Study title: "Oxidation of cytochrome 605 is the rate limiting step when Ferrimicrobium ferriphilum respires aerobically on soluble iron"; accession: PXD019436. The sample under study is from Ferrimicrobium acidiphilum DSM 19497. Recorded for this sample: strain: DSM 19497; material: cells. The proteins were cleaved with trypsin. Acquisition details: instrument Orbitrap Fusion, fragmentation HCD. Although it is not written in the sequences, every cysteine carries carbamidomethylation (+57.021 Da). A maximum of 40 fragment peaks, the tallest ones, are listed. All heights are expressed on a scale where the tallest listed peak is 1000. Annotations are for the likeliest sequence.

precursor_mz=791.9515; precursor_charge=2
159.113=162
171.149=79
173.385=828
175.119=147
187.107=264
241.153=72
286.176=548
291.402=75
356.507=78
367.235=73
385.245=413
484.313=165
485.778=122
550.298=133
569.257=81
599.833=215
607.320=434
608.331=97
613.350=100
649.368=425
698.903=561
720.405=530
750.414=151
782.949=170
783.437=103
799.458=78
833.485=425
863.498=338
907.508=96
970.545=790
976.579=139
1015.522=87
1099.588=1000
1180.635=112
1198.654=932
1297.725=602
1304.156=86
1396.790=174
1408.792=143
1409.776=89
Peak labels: 175.119: y1, 550.298: y4, 607.320: y5, 720.405: y6, 833.485: y7, 970.545: y8, 485.778: y8++, 1099.588: y9, 1198.654: y10, 599.833: y10++, 1297.725: y11, 649.368: y11++, 1396.790: y12, 698.903: y12++, 187.107: b2, 286.176: b3, 385.245: b4, 484.313: b5, 613.350: b6, 750.414: b7, 863.498: b8, 976.579: b9, 1408.792: b13, 1180.635: y10-H2O, 367.235: b4-H2O, 159.113: a2, 782.949: precursor-H2O++, 783.437: precursor-NH3++
Rank 1: SVVVVEHLLGFLDR (near certain, 99%)
Mods: none
Calculated monoisotopic mass: 1581.8879 Da
Error: +0.4 ppm
Backbone bonds with an ion: 10 of 13
Protein: Arginine transport ATP-binding protein ArtM (artM, A0A0D8FQ33)
Location: 185-198
Measured neutral mass: 1581.888 Da
Order taken from the database: S1-V2, F11-D13